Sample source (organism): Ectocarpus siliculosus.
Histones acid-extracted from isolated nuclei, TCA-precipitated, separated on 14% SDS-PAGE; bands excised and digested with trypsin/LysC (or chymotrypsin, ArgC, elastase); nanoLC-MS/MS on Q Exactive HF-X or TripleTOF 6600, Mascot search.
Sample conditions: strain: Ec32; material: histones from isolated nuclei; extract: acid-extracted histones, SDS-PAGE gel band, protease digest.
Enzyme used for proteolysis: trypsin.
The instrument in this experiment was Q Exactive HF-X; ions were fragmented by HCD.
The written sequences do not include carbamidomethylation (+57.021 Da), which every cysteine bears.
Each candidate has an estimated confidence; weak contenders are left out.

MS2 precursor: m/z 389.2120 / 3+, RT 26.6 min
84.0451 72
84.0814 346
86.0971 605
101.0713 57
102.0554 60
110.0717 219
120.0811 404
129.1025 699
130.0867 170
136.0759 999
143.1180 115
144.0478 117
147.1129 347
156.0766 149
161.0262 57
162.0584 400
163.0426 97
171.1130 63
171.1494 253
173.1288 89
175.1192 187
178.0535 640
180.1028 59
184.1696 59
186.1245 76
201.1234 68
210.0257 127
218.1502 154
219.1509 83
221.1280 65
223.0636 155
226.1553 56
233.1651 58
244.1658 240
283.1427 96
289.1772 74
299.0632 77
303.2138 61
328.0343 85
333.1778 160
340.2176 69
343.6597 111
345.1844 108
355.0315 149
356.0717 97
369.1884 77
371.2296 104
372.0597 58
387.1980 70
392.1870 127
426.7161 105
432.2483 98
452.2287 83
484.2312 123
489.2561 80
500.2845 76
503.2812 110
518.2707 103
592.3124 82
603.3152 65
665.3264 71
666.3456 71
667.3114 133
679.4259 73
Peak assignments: 147.1129: y1 +K, 218.1502: y2 +A, 333.1778: y3 +N[+0.9840], 432.2483: y4 +V, 503.2812: y5 +A, 666.3456: y6 +Y, 186.1245: b2 +KG, 387.1980: b4 +NS, 500.2845: b5 +L, 129.1025: y1-18, 130.0867: y1-17, 201.1234: y2-17, 283.1427: b3-17, 369.1884: b4-18, 84.0814: imm(K-17), 86.0971: imm(L/I), 136.0759: imm(Y)
Peptide call: KGNSLYAVN[+0.9840]AK - confident, 99%
Modified residues: deamidation on N9; Molecular formula: C51H84N14O17; Monoisotopic mass: 1164.6139 Da; Precursor mass error: +0.2 ppm; Share of listed intensity explained: 42%; Backbone bonds with an ion: 8 of 10; Stretches of unproven order: K1-G2, N3-S4